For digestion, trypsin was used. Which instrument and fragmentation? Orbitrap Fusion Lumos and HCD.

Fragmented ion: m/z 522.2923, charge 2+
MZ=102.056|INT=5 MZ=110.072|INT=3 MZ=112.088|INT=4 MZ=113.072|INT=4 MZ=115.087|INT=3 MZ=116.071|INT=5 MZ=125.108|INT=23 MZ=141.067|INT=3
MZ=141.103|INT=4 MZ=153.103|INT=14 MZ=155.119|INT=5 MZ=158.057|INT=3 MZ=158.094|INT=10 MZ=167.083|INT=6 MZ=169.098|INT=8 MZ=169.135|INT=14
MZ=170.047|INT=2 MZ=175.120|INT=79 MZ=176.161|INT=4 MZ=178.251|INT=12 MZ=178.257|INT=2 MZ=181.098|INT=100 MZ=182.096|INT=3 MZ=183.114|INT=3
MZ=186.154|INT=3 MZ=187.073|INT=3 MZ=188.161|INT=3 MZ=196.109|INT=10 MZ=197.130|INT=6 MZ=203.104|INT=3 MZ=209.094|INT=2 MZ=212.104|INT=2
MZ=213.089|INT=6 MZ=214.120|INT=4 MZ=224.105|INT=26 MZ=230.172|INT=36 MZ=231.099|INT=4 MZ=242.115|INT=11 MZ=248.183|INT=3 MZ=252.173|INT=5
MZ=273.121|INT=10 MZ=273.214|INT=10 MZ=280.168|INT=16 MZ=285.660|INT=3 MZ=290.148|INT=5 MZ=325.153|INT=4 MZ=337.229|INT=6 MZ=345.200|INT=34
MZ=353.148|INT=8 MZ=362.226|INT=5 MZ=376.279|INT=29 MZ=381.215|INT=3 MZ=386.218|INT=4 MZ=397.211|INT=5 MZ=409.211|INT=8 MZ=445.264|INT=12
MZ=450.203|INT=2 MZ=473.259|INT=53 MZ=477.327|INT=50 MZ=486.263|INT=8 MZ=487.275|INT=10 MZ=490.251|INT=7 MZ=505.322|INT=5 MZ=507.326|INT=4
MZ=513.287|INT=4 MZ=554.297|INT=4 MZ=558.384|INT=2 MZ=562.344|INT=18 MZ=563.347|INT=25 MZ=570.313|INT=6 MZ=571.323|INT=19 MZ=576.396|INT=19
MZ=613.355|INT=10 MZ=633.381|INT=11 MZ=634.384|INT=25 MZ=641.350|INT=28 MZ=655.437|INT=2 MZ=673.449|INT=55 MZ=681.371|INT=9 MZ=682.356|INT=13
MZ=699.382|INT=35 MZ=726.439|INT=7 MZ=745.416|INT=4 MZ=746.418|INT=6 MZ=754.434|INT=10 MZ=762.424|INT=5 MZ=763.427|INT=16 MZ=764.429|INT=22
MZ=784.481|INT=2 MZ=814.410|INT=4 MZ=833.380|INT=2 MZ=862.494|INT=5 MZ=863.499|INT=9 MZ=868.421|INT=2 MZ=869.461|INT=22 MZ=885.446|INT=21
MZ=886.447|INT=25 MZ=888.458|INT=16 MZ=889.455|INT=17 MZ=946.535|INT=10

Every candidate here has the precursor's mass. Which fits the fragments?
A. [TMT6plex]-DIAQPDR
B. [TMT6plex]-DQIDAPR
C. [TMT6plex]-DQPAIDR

C
Count the b and y ions that match: 6 for A, 6 for B and 10 for C.

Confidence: 0.98
Marked peaks: 112.088 [imm. R-NH3]; 158.094 [y1-NH3]; 175.120 [y1]; 230.172 [tag ion]; 273.121 [y2-NH3]; 290.148 [y2]; 345.200 [b1]; 397.211 [internal-PAID]; 445.264 [a2]; 473.259 [b2]; 513.287 [prec-H2O^2]; 554.297 [y5-NH3]; 570.313 [b3]; 571.323 [y5]; 613.355 [a4]; 641.350 [b4]; 681.371 [y6-H2O]; 682.356 [y6-NH3]; 699.382 [y6]; 726.439 [a5]; 754.434 [b5]; 869.461 [b6]